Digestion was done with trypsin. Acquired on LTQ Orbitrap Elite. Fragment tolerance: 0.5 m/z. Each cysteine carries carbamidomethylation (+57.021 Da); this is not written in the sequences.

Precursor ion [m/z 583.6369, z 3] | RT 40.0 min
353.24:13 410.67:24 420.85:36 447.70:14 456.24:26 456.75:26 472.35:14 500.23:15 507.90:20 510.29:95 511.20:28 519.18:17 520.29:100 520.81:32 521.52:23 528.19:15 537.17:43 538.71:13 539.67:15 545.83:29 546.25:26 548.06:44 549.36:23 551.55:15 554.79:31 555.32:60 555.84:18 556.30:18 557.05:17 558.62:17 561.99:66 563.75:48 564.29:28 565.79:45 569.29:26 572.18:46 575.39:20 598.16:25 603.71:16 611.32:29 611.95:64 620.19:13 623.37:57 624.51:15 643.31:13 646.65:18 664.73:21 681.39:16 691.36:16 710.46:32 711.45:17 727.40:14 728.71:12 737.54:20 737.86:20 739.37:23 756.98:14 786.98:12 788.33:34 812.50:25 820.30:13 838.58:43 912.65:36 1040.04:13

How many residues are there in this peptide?
Length: 16 residues.

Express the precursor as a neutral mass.
That works out to 1747.889 Da: (m/z − 1.00728) × 3.

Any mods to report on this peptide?
Reportable modification: yes; oxidation on M14.

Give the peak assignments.
y_4 (510.29), y_5 +I (623.37), y_6 +S (710.46), y_7 +Q (838.58), y_11²⁺ (611.95), b_7 (727.40), b_8²⁺ +L (420.85), b_9²⁺ +A (456.24), b_10²⁺ +Q (520.29), b_11²⁺ +S (563.75), b_14²⁺ +ISM[+15.9949] (737.54), b_15²⁺ +T (788.33), y_4 13C (511.20), y_5 13C (624.51), y_6 13C (711.45)

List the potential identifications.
{"VVRGDAELAQSISM[+15.9949]TR": 0.99}

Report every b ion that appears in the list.
b7, b8, b9, b10, b11, b14 and b15.

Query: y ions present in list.
y4, y5, y6, y7 and y11.

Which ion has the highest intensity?
That peak, m/z 520.29, is b_10²⁺: the first 10 residues (VVRGDAELAQ), charge 2+.

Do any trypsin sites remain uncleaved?
1 altogether: after R3.